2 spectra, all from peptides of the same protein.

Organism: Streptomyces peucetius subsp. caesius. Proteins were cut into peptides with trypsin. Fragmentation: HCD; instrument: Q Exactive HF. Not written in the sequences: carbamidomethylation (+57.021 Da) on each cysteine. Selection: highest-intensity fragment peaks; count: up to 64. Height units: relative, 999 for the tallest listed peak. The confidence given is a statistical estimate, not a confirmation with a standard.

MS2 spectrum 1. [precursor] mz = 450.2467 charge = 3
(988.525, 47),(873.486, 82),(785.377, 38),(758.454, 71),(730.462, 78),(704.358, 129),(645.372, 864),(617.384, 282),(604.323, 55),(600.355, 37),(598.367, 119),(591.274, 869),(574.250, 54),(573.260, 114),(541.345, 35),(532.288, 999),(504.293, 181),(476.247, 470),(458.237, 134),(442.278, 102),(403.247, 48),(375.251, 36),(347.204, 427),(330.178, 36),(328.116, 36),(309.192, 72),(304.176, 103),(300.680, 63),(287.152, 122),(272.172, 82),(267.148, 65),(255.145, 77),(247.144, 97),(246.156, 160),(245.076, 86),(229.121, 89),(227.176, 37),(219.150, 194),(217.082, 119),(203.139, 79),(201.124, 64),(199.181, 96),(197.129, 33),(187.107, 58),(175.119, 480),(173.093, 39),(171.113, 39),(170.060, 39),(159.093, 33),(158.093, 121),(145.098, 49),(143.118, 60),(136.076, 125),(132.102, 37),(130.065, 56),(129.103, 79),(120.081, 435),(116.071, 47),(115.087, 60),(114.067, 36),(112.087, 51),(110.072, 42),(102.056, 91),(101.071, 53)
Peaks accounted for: 102.056 -> imm(E), 112.087 -> imm(R-NH3), 120.081 -> imm(F), 145.098 -> internal TA-CO, 158.093 -> y1-NH3, 173.093 -> internal TA, 175.119 -> y1, 199.181 -> internal LL-CO, 201.124 -> internal VE-CO, 217.082 -> internal DE-CO, 227.176 -> internal LL, 229.121 -> internal VE, 245.076 -> internal DE, 246.156 -> y2, 287.152 -> b2-NH3, 304.176 -> b2, 330.178 -> y3-NH3, 347.204 -> y3, 375.251 -> a3, 403.247 -> b3, 458.237 -> y4-H2O, 476.247 -> y4, 504.293 -> a4, 532.288 -> b4, 573.260 -> y5-H2O, 574.250 -> y5-NH3, 591.274 -> y5, 645.372 -> b5, 704.358 -> y6, 730.462 -> a6, 758.454 -> b6, 873.486 -> b7
Possible sequences:
#1 FRVELLDETAR | 0.99

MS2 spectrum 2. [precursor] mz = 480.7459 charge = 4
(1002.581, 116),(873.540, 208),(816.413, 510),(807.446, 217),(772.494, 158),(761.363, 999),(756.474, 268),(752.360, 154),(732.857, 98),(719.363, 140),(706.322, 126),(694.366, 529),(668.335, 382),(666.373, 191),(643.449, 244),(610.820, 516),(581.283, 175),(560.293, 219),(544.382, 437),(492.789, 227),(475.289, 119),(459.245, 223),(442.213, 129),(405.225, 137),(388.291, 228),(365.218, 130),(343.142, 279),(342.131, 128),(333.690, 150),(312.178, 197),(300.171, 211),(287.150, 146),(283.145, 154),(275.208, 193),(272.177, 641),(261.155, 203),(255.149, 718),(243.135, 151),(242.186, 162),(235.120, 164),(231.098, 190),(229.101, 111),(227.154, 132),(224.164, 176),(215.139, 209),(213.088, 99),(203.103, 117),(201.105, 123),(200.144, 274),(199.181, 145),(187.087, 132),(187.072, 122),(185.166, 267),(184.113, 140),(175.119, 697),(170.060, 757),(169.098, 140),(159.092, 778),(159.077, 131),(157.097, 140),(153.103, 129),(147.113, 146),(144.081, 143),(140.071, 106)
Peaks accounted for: 159.092 -> imm(W), 175.119 -> y1, 272.177 -> a2, 300.171 -> b2, 312.178 -> y2, 405.225 -> internal TFR, 442.213 -> y3-NH3, 459.245 -> y3, 560.293 -> y8++, 610.820 -> y9++, 668.335 -> y10++, 719.363 -> y5, 732.857 -> y11++, 752.360 -> y12-H2O++, 761.363 -> y12++, 816.413 -> y6
Possible sequences:
#1 WLVGEDTFRPPYFHR | 0.99
Probable co-eluting peptide: LPHAAGFLIETEVGVLKK (4+, m/z 481.29): 147.113 -> y1, 275.208 -> y2, 388.291 -> y3, 544.382 -> y5, 643.449 -> y6, 694.366 -> b7, 772.494 -> y7, 807.446 -> b8, 873.540 -> y8, 1002.581 -> y9

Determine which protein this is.
Homogentisate 1,2-dioxygenase (hmgA, A0ABY6I5Z8).

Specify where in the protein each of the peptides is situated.
FRVELLDETAR (197-207), WLVGEDTFRPPYFHR (330-344).

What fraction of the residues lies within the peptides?
Sequence coverage is 6% (26 of 442 residues).